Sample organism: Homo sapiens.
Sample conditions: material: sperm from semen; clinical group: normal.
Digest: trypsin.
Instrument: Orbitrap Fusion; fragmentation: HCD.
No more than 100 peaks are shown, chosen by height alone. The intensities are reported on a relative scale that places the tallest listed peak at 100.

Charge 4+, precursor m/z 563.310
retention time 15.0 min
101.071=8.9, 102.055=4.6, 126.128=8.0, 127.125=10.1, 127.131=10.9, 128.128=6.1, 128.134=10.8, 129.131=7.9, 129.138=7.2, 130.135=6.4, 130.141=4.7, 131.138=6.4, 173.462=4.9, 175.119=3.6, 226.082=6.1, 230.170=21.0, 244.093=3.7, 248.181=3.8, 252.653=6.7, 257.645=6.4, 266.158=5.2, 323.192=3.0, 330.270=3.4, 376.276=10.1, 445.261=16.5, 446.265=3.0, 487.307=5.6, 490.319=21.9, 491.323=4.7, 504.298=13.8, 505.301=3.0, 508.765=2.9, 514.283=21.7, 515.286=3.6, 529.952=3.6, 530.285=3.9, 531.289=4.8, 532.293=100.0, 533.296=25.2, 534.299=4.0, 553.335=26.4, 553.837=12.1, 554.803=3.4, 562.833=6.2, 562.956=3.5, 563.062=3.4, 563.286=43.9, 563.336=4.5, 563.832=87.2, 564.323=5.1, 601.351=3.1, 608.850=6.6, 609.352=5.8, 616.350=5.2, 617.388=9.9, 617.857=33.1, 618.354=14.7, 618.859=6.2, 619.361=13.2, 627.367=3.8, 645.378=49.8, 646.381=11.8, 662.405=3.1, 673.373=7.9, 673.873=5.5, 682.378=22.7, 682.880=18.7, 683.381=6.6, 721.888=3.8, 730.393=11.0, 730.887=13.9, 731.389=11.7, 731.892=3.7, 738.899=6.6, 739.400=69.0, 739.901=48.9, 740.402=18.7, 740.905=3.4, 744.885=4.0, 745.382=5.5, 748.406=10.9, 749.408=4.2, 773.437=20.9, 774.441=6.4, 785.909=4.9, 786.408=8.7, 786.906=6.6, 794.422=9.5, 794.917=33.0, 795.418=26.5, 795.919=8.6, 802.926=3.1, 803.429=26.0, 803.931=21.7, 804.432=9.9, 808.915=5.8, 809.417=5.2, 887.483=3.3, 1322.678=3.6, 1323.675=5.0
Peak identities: 376.28 = y1+, 490.32 = y2+, 748.41 = y4+, 553.34 = y5++, 617.86 = y6++, 682.38 = y7++, 739.40 = y8++, 803.43 = y9++, 445.26 = b2+, 532.29 = b3+, 645.38 = b4+, 773.44 = b5+, 887.48 = b6+, 601.35 = y3-H2O+, 730.39 = y4-H2O+, 608.85 = y6-H2O++, 673.37 = y7-H2O++, 730.89 = y8-NH3++, 794.42 = y9-H2O++, 794.92 = y9-NH3++, 514.28 = b3-H2O+, 627.37 = b4-H2O+, 504.30 = a3+, 226.08 = NE-H2O internal, 244.09 = NE internal, 487.31 = EK(+229.16) internal, 616.35 = EEK(+229.16) internal, 101.07 = imm Q, 102.06 = imm E, 230.17 = whole tag, 126.13 = reporter, 127.13 = reporter, 127.13 = reporter, 128.13 = reporter, 128.13 = reporter, 129.13 = reporter, 129.14 = reporter, 130.14 = reporter, 130.14 = reporter, 131.14 = reporter, 446.27 = b2+ isotope, 491.32 = y2+ isotope, 505.30 = a3+ isotope, 515.29 = b3-H2O+ isotope, 533.30 = b3+ isotope, 534.30 = b3+ 2nd isotope, 553.84 = y5++ isotope, 609.35 = y6-H2O++ isotope, 618.35 = y6++ isotope, 618.86 = y6++ 2nd isotope, 646.38 = b4+ isotope, 673.87 = y7-H2O++ isotope, 682.88 = y7++ isotope, 683.38 = y7++ 2nd isotope, 731.39 = y8-NH3++ isotope, 731.89 = y8-NH3++ 2nd isotope, 739.90 = y8++ isotope, 740.40 = y8++ 2nd isotope, 740.91 = y8++ 3rd isotope, 749.41 = y4+ isotope, 774.44 = b5+ isotope, 795.42 = y9-NH3++ isotope, 795.92 = y9-NH3++ 2nd isotope, 803.93 = y9++ isotope, 804.43 = y9++ 2nd isotope
Top candidate: (+229.16)-TNSLQNEEK(+229.16)EENK(+229.16) (0.99)
Molecular formula: C86[13C]12H163N22[15N]3O34 | Monoisotopic mass: 2249.2108 Da | Share of listed intensity explained: 76% | Bonds covered: 10 of 12 | From protein: Sperm surface protein Sp17 (SPA17, Q15506) | Position in protein: 139-151 | Species: Homo sapiens | Precursor neutral mass: 2249.211 Da | Residues the ladder does not order: T1-N2